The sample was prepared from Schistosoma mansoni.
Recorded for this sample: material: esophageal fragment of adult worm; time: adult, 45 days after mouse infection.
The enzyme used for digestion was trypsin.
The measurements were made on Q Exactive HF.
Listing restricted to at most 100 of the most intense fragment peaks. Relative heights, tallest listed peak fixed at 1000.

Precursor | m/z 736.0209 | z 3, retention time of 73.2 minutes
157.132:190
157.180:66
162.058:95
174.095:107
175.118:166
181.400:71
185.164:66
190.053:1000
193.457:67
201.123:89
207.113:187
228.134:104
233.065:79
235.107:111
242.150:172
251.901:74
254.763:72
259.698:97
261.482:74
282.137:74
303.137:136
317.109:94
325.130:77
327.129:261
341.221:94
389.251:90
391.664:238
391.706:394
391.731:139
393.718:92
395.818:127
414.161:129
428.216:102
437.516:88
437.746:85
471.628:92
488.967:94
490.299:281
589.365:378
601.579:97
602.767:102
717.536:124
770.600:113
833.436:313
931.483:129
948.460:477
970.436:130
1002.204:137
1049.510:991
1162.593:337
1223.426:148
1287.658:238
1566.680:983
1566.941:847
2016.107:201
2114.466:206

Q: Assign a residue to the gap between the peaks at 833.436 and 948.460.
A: The spacing of 115.024 matches aspartate (D), whose residue mass is 115.027.

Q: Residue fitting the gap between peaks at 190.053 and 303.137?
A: The residue matching the gap of 113.084 is leucine or isoleucine (L/I), residue mass 113.084.

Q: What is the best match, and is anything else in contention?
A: {"[+42.0106]-M[+15.9949]LSPNDSLQLTDEDVTTLR": "firm, 99%"}

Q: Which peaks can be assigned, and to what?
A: a1 (162.058), y1 (175.118), b1 (190.053), b2 (303.137), internal-NDS (317.109), internal-PND (327.129), y3 (389.251), internal-SPND (414.161), y4 (490.299), y5 (589.365), y7 (833.436), y8 (948.460), y9 (1049.510), y10 (1162.593)